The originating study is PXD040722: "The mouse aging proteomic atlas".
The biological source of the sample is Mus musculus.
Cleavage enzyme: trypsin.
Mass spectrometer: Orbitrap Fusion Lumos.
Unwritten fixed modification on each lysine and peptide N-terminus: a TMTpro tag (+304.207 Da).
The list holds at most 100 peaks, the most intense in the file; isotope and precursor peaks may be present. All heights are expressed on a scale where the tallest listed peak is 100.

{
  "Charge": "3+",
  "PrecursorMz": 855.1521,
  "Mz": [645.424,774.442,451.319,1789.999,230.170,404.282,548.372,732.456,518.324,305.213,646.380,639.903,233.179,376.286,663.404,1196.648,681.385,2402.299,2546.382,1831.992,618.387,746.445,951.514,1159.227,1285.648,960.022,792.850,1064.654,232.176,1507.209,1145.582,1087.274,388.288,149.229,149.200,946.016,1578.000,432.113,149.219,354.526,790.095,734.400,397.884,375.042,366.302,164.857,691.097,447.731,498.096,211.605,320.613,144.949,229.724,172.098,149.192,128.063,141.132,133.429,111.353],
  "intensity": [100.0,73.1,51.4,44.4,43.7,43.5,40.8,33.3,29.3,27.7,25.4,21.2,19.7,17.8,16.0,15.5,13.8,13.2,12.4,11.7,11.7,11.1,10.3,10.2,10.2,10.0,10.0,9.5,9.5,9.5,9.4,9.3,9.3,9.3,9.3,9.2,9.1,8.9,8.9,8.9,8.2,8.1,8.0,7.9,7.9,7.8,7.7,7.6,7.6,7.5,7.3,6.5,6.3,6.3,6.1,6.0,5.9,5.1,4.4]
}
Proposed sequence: VNQQPNANDKNSPPK (confident)
Modified residues: only the fixed ones
Calculated mass: 2562.4336 Da
Share of listed intensity explained: 57%
Bonds covered: 9 of 14
Source protein: Ubiquitin carboxyl-terminal hydrolase 14 (Usp14, Q9JMA1)
Protein positions: 382-396
Taxon: Mus musculus
Neutral mass: 2562.434 Da
Residues whose order the peaks leave open: P5-D9, K10-N11
Fragment matches: 451.319: y1; 548.372: y2; 645.424: y3; 732.456: y4; 639.903: y6++; 1789.999: y11; 404.282: b1; 518.324: b2; 646.380: b3; 774.442: b4; 1285.648: b9; 1831.992: b11; 960.022: b12++; 376.286: a1; 618.387: a3; 746.445: a4; 305.213: tag ion